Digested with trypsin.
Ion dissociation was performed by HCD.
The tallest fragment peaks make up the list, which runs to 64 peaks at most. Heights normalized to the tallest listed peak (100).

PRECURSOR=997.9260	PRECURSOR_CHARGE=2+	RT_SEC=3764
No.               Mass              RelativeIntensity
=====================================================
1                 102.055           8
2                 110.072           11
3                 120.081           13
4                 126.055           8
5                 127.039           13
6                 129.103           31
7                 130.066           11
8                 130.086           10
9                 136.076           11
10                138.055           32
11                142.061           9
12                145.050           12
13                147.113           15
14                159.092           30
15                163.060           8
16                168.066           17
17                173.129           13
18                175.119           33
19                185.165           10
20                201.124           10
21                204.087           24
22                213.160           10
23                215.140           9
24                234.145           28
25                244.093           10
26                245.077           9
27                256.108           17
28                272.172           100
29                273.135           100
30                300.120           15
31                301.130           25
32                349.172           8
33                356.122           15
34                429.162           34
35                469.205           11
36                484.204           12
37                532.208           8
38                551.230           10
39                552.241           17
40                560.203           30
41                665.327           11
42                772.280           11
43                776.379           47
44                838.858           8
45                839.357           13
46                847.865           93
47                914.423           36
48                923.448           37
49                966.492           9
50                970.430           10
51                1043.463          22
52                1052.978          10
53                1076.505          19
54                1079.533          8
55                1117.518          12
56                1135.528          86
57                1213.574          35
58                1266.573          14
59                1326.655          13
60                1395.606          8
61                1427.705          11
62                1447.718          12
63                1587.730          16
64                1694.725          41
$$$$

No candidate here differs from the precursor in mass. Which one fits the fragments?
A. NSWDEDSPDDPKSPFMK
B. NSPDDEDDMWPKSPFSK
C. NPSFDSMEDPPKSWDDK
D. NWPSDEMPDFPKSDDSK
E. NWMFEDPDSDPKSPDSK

D. b and y ions that find a matching peak: 1 for A, 2 for B, 1 for C, 12 for D and 6 for E.

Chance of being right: 99%
Ion assignments:
  102.055 Imm-E
  120.081 Imm-F
  129.103 y1-H2O
  130.086 y1-NH3
  147.113 y1
  159.092 Imm-W
  234.145 y2
  245.077 internal DE
  273.135 a2
  300.120 internal PSD
  301.130 b2
  349.172 y3
  429.162 internal PSDE
  551.230 y5
  560.203 internal PSDEM
  776.379 y7
  838.858 y15-H2O 2+
  839.357 y15-NH3 2+
  847.865 y15 2+
  923.448 y8
  1117.518 y10-H2O
  1135.528 y10
  1266.573 y11
  1395.606 y12
  1694.725 y15